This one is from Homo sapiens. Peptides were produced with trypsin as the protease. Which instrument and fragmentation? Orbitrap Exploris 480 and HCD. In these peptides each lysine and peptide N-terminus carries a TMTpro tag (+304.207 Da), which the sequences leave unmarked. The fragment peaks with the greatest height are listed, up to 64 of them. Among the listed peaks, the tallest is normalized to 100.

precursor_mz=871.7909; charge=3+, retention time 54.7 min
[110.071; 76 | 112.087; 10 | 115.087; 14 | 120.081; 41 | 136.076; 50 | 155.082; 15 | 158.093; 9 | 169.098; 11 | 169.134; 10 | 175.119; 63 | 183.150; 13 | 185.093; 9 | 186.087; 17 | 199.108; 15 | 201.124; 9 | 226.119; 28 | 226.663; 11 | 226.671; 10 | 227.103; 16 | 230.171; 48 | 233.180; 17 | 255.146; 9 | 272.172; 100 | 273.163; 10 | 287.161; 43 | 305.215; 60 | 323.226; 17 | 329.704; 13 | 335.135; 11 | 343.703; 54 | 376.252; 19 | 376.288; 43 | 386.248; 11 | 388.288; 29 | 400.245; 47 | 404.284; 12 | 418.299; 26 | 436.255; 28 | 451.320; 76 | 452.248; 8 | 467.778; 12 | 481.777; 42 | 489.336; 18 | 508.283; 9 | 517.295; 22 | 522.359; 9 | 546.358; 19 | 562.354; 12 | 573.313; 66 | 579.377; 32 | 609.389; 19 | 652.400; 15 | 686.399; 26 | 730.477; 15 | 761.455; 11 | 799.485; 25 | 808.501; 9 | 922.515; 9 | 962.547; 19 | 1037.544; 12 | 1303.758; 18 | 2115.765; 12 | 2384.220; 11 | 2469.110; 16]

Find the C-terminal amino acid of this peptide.
Residue: lysine (K).

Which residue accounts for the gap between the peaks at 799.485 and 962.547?
With a residue mass of 163.063, tyrosine (Y) matches the gap of 163.062.

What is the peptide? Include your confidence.
  MHLLYAVQGQMDEDVQK, 99%

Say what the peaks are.
mz,ion
451.32,y(1)
579.38,y(2)
922.52,y(5)
1037.54,y(6)
436.26,b(1)
573.31,b(2)
287.16,b(2)^2+
686.40,b(3)
343.70,b(3)^2+
799.49,b(4)
400.25,b(4)^2+
962.55,b(5)
481.78,b(5)^2+
517.30,b(6)^2+
562.35,y(2)-17
158.09,internal QG-28
186.09,internal QG
110.07,H immonium
136.08,Y immonium
305.22,cleaved tag

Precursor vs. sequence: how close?
theoretical_mz=871.7935; error=-3.0 ppm.

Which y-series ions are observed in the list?
y1, y2, y5 and y6.

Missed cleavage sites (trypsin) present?
No missed sites.

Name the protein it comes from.
Ankycorbin (RAI14, Q9P0K7), residues 948 to 964.